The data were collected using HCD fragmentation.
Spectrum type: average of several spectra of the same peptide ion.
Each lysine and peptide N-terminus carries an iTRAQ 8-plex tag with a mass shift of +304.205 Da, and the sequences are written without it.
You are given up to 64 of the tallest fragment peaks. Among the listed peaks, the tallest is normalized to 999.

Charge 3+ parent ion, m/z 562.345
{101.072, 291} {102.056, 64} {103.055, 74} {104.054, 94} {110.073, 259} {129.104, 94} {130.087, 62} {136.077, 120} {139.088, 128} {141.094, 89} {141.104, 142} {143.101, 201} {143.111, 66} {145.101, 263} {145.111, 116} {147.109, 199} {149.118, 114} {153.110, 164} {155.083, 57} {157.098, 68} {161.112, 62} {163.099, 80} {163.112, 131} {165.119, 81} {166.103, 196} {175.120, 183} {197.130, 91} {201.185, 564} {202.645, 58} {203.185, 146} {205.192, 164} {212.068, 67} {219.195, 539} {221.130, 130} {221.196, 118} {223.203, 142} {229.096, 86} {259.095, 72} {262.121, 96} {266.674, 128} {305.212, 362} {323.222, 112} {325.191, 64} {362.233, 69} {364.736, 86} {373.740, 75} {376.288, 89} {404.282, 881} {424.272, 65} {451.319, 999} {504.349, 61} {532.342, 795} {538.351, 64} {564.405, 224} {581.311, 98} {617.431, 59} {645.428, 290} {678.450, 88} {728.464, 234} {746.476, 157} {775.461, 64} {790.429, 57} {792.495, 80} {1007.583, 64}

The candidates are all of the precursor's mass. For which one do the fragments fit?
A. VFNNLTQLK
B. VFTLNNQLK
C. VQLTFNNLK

C, peptide VQLTFNNLK. How many b and y ions does each candidate match? 3 for A, 3 for B and 9 for C.

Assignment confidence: very high
Peak identities:
m/z 101.07: immonium Q
m/z 305.21: tag ion
m/z 376.29: a1
m/z 404.28: b1
m/z 451.32: y1
m/z 504.35: a2
m/z 532.34: b2
m/z 564.41: y2
m/z 617.43: a3
m/z 645.43: b3
m/z 678.45: y3
m/z 728.46: b4-H2O
m/z 746.48: b4
m/z 775.46: y4-NH3
m/z 792.50: y4
m/z 1007.58: b6